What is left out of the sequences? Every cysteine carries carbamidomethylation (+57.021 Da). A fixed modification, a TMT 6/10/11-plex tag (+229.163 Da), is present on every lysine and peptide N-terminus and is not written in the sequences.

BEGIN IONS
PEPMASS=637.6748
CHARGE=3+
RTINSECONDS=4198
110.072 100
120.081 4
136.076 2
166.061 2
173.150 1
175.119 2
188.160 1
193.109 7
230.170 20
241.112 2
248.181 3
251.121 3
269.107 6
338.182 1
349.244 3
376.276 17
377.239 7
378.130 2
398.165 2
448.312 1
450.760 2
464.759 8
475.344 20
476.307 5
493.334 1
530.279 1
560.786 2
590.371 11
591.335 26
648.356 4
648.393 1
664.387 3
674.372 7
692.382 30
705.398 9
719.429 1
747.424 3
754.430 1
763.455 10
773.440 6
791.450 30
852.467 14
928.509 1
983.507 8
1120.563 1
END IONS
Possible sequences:
1. FVDTVHMFDDVK, firm, 99%
Elemental formula: C82[13C]8H137N17[15N]2O24S
Precursor error: +0.6 ppm
Matched intensity: 91%
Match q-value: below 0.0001
Protein match: D-fructose 1,6-bisphosphatase class 2/sedoheptulose 1,7-bisphosphatase (Synpcc7942_0505, Q31QY2)
Species: Synechococcus elongatus
Annotated peaks: H immonium 110.072 | F immonium 120.081 | intact tag 230.170 | int HM-CO 241.112 | int HM 269.107 | int TVH 338.182 | a1 349.244 | y1 376.276 | b1 377.239 | int FDD 378.130 | a2 448.312 | b6 2+ 464.759 | y2 475.344 | b2 476.307 | b7 2+ 530.279 | y7 2+ 560.786 | y3 590.371 | b3 591.335 | a4 664.387 | b4-H2O 674.372 | b4 692.382 | y4 705.398 | a5 763.455 | b5-H2O 773.440 | b5 791.450 | y5 852.467 | b6 928.509 | y6 983.507 | y7 1120.563

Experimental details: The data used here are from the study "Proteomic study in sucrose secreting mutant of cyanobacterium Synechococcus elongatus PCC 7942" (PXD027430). Organism of origin: Synechococcus elongatus PCC 7942 = FACHB-805. Protein pellets digested with trypsin in ammonium bicarbonate/trifluoroethanol after TCEP/iodoacetamide; C18 StageTip cleanup; TMT labelling, pooled, SepPak cleanup; nanoLC C18 125 min gradient; Q Exactive HF-X, top-10 HCD. Experimental condition: strain: PCC 7942. Proteolytic enzyme: trypsin.